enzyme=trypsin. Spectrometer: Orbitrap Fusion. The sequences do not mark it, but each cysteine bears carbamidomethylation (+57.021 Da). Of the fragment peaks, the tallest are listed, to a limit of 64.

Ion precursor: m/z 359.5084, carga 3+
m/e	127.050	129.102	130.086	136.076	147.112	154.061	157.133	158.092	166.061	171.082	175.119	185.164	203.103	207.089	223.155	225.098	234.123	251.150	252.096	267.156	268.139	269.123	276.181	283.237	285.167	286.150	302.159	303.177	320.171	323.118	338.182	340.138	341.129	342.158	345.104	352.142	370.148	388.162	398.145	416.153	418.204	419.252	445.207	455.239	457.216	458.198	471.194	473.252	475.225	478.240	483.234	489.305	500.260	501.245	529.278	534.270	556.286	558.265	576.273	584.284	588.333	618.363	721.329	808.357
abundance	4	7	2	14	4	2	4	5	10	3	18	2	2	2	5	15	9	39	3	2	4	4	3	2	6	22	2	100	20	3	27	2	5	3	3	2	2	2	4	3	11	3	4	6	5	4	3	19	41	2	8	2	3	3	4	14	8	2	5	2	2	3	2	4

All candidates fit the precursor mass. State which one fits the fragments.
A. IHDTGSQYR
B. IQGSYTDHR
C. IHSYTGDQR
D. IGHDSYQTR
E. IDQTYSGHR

C fits best. Looking at matched b and y ions, we get 3 for A, 1 for B, 8 for C, 1 for D and 1 for E.

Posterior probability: 99%
Matched peaks: immonium Y at 136.08 | y1-NH3 at 158.09 | y1 at 175.12 | int(HS-H2O) at 207.09 | a2 at 223.16 | int(HS) at 225.10 | b2 at 251.15 | y2-H2O at 285.17 | y2-NH3 at 286.15 | y2 at 303.18 | b3-H2O at 320.17 | b3 at 338.18 | int(HSY-H2O) at 370.15 | int(HSY) at 388.16 | y3 at 418.20 | y4-H2O at 457.22 | y4-NH3 at 458.20 | a4 at 473.25 | y4 at 475.23 | b4-H2O at 483.23 | b4 at 501.25 | y5-H2O at 558.27 | y5 at 576.27 | b5-H2O at 584.28 | y6-H2O at 721.33 | y7-H2O at 808.36